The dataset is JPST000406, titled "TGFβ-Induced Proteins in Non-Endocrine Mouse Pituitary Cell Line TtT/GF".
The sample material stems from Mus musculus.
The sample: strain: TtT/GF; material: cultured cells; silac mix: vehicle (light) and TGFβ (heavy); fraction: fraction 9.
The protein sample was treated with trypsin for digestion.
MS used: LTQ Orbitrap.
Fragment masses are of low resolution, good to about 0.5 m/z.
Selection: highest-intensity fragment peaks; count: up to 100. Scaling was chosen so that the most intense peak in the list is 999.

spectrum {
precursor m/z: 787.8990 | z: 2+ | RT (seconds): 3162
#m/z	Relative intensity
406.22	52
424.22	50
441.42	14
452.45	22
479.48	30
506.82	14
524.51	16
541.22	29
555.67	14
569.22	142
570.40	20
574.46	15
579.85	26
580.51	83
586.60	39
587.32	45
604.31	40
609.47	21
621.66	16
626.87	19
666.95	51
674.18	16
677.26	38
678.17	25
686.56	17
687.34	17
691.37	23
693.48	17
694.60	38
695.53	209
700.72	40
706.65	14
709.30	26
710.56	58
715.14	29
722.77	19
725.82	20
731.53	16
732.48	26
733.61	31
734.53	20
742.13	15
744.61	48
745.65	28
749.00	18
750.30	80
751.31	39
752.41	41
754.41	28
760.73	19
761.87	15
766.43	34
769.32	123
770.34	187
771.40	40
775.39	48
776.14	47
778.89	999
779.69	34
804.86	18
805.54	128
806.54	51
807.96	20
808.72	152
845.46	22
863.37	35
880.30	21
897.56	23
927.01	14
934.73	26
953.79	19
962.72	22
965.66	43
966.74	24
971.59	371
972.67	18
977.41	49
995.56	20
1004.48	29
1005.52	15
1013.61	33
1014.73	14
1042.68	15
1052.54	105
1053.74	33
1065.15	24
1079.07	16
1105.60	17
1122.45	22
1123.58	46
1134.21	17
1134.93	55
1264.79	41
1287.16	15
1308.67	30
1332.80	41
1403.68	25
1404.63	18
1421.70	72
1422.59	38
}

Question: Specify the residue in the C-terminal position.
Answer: It is arginine (R).

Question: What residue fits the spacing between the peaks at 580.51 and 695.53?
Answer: The gap is 115.02, which matches aspartate (D), residue mass 115.03.

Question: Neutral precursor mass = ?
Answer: 1573.783 Da, found by subtracting 1.00728 from the m/z and multiplying the difference by 2.

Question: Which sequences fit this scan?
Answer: QGGPTYYIDTNALR(+6.02) (confidence 99%)

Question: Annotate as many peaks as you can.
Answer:
479.48 → y4
580.51 → y5
695.53 → y6
808.72 → y7
971.59 → y8
1332.80 → y11
604.31 → b6
995.56 → b9
424.22 → b5-NH3
587.32 → b6-NH3
1264.79 → b12-NH3
778.89 → precursor-H2O^2+
972.67 → y8 isotope

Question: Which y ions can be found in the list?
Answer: y4, y5, y6, y7, y8 and y11.

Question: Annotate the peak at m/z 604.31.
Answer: The peak at m/z 604.31 is assigned to b6, which represents the first 6 residues (QGGPTY), charge 1+.